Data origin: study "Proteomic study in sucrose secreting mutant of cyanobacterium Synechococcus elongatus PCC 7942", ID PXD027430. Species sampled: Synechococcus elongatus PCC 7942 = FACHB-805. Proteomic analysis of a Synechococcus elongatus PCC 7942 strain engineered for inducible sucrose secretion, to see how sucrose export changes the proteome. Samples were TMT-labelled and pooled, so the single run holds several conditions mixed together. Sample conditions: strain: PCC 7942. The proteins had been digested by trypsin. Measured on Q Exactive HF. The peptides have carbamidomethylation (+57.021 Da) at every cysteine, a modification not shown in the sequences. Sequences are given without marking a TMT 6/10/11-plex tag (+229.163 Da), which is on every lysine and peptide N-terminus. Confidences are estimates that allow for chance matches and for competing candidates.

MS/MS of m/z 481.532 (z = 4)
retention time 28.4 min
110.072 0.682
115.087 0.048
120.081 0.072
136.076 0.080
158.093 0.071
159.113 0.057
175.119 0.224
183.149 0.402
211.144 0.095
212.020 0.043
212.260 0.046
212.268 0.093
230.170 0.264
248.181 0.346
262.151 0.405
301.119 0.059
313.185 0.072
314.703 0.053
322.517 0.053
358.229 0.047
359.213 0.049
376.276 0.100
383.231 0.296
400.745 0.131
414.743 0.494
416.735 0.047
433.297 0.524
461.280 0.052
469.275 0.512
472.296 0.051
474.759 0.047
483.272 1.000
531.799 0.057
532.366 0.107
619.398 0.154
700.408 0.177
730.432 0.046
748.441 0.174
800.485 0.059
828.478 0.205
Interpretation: RLEAEHPIESVGK (99%)
Modifications: only the fixed ones | Share of listed intensity explained: 60% | Backbone bonds with an ion: 9 of 12 | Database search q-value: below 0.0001 | Precursor neutral mass: 1922.099 Da | Residues the ladder does not order: R1-E3, A4-E5
Annotated peaks: 483.27 b6^2+ | 110.07 immonium H | 433.30 y2 | 414.74 b5^2+ | 183.15 PI-CO internal | 230.17 intact tag | 828.48 b5 | 748.44 y5 | 619.40 y4 | 532.37 y3 | 376.28 y1 | 211.14 PI internal | 800.49 a5 | 531.80 b7^2+ | 322.52 b6^3+ | 314.70 b3^2+ | 474.76 b6-NH3^2+ | 730.43 y5-H2O